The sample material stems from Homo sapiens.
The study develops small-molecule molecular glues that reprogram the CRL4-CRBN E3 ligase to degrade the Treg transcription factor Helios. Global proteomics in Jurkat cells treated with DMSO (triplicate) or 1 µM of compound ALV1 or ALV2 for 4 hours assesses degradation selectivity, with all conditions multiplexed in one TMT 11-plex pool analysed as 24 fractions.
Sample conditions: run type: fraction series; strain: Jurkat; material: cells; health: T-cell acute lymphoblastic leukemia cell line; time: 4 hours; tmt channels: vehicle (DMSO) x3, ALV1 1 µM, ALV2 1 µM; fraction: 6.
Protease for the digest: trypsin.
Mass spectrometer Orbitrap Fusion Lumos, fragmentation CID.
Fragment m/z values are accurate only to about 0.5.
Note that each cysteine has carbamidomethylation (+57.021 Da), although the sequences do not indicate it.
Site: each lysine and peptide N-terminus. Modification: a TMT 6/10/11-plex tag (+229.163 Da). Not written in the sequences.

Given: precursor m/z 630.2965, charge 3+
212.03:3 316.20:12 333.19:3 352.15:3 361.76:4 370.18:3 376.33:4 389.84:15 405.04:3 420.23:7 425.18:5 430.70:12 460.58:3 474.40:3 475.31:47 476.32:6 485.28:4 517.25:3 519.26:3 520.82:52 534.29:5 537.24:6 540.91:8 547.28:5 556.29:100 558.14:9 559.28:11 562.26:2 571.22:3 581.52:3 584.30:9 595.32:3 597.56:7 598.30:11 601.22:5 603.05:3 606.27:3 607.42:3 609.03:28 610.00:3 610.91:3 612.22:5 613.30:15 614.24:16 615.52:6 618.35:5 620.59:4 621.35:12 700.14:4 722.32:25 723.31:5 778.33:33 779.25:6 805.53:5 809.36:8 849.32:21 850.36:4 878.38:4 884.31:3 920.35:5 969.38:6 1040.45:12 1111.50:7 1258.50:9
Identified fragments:
m/z 556.29: b8++
m/z 520.82: b7++
m/z 778.33: y7
m/z 722.32: b4 or y13++
m/z 849.32: y8
m/z 614.24: y6-NH3
m/z 613.30: y6-H2O
m/z 389.84: y7++
m/z 316.20: y6++ or y3-NH3
m/z 1040.45: b7
m/z 559.28: b3
m/z 1258.50: b9
m/z 584.30: y11++
m/z 540.91: y10++
m/z 809.36: b5
m/z 1111.50: b8
m/z 420.23: y4
m/z 779.25: y7 13C
m/z 969.38: b6
m/z 425.18: y8++
m/z 920.35: y9
m/z 534.29: y5
m/z 547.28: b8-H2O++
m/z 850.36: y8 13C
m/z 333.19: y3
m/z 517.25: y5-NH3
m/z 460.58: y9++
Best match: DTLYSCAAM(+15.99)PNSASR
P(correct): 99%
Mods: oxidation on M9 | Chemical formula: C74[13C]4H126N21[15N]O28S2 | Cleavages seen: 10 of 14 | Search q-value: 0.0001